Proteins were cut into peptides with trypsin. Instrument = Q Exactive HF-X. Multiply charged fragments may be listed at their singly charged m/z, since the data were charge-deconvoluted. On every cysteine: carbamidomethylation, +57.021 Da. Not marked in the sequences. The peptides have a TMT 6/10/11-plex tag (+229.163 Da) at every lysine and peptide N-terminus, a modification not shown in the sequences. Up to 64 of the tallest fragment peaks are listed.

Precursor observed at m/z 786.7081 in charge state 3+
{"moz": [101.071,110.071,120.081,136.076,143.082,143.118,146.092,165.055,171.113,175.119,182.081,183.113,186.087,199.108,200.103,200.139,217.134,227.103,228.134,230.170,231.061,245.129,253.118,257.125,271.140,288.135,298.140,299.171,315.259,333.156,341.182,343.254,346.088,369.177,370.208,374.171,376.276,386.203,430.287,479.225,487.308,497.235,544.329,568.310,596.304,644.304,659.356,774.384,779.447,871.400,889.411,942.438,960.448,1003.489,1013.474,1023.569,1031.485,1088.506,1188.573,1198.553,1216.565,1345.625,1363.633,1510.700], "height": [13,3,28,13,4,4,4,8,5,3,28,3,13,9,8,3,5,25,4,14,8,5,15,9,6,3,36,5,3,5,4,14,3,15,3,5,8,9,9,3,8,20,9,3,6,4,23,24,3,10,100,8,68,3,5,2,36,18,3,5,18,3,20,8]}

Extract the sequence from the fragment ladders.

Precursor m/z = 786.7081, charge = 3+, neutral mass = 2357.102 Da.

With a proton (1.007) as the starting point, the b ladder from the N-terminus reads:
b1 343.254: +342.247 = L/I with the terminal +229.16
b2 430.287: +87.033 = S
b3 487.308: +57.021 = G
b4 544.329: +57.021 = G
b5 659.356: +115.027 = D
b6 774.384: +115.028 = D
b7 889.411: +115.027 = D
b8 960.448: +71.037 = A
b9 1031.485: +71.037 = A
b10 1088.506: +57.021 = G
b11 1216.565: +128.059 = Q
b12 1363.633: +147.068 = F
b13 1510.700: +147.067 = F
End of the b ladder to MH+ - H2O: 829.40 = residues not identified by this step

Putting the steps together: LSGGDDDAAGQFF[829.40]. This is not a full sequence. Mass does not tell L from I, so L stands for either.

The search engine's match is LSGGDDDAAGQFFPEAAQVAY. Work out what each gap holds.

PEAAQVAY accounts for the 829.40 gap (calc. 829.397).
The peptide's calculated mass is 2357.101 Da.

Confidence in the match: 0.99
Peaks accounted for: {"889.411": "b7", "960.448": "b8", "298.140": "internal-PEA", "1031.485": "b9", "120.081": "imm(F)", "182.081": "y1", "227.103": "internal-PE", "774.384": "b6", "659.356": "b5", "1363.633": "b12", "497.235": "internal-PEAAQ", "1216.565": "b11", "1088.506": "b10", "369.177": "internal-PEAA", "253.118": "y2", "230.170": "cleaved tag", "343.254": "b1", "136.076": "imm(Y)", "186.087": "internal-GQ", "101.071": "imm(Q)", "871.400": "b7-H2O", "544.329": "b4", "430.287": "b2", "199.108": "internal-PE-CO", "257.125": "internal-AGQ", "487.308": "b3", "942.438": "b8-H2O", "200.103": "internal-AQ", "231.061": "internal-DD", "1510.700": "b13", "596.304": "internal-PEAAQV", "271.140": "internal-AAQ", "1013.474": "b9-H2O", "1198.553": "b11-H2O", "171.113": "internal-VA", "374.171": "internal-FPE", "245.129": "internal-FP", "217.134": "internal-FP-CO", "299.171": "internal-AQV", "333.156": "internal-GQF", "143.082": "internal-AA", "228.134": "internal-QV", "143.118": "internal-VA-CO", "315.259": "a1", "370.208": "internal-AAQV", "1003.489": "a9", "1188.573": "a11", "200.139": "internal-QV-CO", "346.088": "internal-DDD", "1345.625": "b12-H2O"}